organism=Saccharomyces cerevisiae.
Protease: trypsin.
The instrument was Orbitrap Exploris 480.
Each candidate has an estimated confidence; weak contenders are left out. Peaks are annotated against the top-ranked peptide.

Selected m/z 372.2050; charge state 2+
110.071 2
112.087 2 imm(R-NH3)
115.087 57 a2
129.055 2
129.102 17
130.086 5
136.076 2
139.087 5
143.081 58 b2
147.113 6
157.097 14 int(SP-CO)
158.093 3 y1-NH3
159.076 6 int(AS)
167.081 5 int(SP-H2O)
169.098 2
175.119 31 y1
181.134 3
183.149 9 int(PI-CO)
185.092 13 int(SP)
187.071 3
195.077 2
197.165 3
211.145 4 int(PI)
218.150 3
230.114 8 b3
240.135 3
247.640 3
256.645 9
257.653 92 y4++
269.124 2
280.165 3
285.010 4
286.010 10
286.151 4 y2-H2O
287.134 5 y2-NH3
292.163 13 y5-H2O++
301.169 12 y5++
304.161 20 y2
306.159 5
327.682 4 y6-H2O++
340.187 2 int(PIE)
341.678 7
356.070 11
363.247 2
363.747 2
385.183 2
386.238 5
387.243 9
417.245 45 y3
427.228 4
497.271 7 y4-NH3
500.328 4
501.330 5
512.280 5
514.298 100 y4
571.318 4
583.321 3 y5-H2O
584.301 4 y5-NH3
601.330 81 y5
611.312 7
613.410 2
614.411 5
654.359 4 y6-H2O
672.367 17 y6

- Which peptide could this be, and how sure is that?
  AASPIER [confident]

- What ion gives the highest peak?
  The peak at m/z 514.298 is assigned to y4, which represents the last 4 residues (PIER), charge 1+.